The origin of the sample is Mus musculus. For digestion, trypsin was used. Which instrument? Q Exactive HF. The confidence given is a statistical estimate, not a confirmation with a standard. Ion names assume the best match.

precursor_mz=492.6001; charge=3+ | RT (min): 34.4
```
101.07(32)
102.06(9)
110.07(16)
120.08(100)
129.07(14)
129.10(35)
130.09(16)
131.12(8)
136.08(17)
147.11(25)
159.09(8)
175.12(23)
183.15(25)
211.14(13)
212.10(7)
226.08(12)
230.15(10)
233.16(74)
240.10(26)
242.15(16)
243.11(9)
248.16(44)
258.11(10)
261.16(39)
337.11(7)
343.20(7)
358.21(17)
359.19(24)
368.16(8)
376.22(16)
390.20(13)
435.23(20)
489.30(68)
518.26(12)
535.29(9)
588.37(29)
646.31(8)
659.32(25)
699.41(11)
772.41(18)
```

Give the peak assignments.
147.11 (y1 +K), 248.16 (y2 +T), 376.22 (y3 +Q), 489.30 (y4 +L), 588.37 (y5 +V), 261.16 (b2 +FL), 390.20 (b3 +E), 518.26 (b4 +Q), 646.31 (b5 +Q), 129.10 (y1-H2O), 130.09 (y1-NH3), 230.15 (y2-H2O), 358.21 (y3-H2O), 359.19 (y3-NH3), 699.41 (y6-NH3), 535.29 (y9-NH3^2), 233.16 (a2), 240.10 (internal EQ-H2O), 242.15 (internal LQ), 243.11 (internal QN), 258.11 (internal EQ), 343.20 (internal LQT), 101.07 (Q immonium), 102.06 (E immonium), 120.08 (F immonium)

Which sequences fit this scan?
FLEQQNQVLQTK [very strong, 99%]